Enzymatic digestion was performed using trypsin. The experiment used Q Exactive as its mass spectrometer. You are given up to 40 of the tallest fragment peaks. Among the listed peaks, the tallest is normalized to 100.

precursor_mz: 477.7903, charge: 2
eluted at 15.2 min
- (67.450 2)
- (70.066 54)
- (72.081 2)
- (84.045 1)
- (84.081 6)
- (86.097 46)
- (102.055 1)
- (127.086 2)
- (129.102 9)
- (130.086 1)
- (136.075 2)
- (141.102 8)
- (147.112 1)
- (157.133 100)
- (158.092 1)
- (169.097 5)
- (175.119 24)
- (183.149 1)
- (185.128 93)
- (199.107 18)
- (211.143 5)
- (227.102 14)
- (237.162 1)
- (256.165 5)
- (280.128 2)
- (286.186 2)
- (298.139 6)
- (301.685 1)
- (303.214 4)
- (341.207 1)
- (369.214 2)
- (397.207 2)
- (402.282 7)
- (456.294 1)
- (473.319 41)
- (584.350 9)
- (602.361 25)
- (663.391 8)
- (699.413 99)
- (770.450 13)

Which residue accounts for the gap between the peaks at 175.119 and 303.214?
Subtraction gives 128.095, which matches the residue mass of lysine (K) (128.095).

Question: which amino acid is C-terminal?
Residue: arginine (R).

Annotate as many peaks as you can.
175.119 is y1 | 303.214 is y2 | 402.282 is y3 | 473.319 is y4 | 237.162 is y4 2+ | 602.361 is y5 | 301.685 is y5 2+ | 699.413 is y6 | 770.450 is y7 | 185.128 is b2 | 256.165 is b3 | 158.092 is y1-NH3 | 286.186 is y2-NH3 | 456.294 is y4-NH3 | 584.350 is y5-H2O | 341.207 is y6-H2O 2+ | 157.133 is a2 | 141.102 is int(AP-CO) | 169.097 is int(AP) | 199.107 is int(PE-CO) | 227.102 is int(PE) | 280.128 is int(APE-H2O) | 298.139 is int(APE) | 397.207 is int(PEAV) | 70.066 is imm P | 72.081 is imm V | 84.045 is imm E-H2O | 84.081 is imm K-NH3 | 86.097 is imm L/I | 102.055 is imm E

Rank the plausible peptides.
* ALAPEAVKR: high, 99%

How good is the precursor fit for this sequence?
+0.2 ppm, based on a calculated m/z of 477.7902.

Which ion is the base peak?
m/z 157.133, ion a2, the first 2 residues (AL), charge 1+, minus CO.

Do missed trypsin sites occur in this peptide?
1 altogether: after K8.

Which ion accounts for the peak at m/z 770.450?
The peak at m/z 770.450 belongs to y7, i.e. the last 7 residues (APEAVKR), charge 1+.